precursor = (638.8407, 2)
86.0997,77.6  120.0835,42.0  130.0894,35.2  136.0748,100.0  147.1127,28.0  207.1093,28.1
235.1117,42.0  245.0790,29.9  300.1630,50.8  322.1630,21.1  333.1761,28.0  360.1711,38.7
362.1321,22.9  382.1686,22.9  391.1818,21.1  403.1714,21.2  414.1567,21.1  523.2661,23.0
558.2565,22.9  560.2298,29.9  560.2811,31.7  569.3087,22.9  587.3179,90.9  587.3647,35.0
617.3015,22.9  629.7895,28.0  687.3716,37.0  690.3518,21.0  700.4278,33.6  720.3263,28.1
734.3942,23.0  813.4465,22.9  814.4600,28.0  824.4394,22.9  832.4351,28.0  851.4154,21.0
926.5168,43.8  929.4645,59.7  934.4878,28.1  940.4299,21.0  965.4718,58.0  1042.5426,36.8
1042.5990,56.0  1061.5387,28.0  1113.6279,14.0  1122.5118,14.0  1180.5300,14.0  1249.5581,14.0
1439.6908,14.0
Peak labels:
147.1127,y1 +K
700.4278,y6
814.4600,y7 +N
1042.5990,y9 +LD
1113.6279,y10 +A
235.1117,b2 +YA
690.3518,b6
130.0894,y1-NH3
560.2298,b5-NH3
207.1093,a2
86.0997,L/I immonium
136.0748,Y immonium
Candidates:
- YALDNLPELTK (confidence 99%)
Mods: none | Formula: C58H93N13O19 | Calculated monoisotopic mass: 1275.6711 Da | Error: -3.3 ppm | Explained intensity: 31% | Source protein: Leucine-rich repeat neuronal protein 1 (LRRN1, Q6UXK5) | Neutral mass: 1275.667 Da | Order not shown by the fragments: L3-D4, P7-T10

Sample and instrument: Organism(s): Homo sapiens. Shotgun proteome profiling of a human induced pluripotent stem cell line using a long monolithic silica C18 column without prefractionation. Replicate injections were measured to build a protein database; no experimental comparison is designed. Experimental condition: material: induced pluripotent stem cells; strain: 32R1-P32. The protease here was trypsin. The instrument was TripleTOF 5600.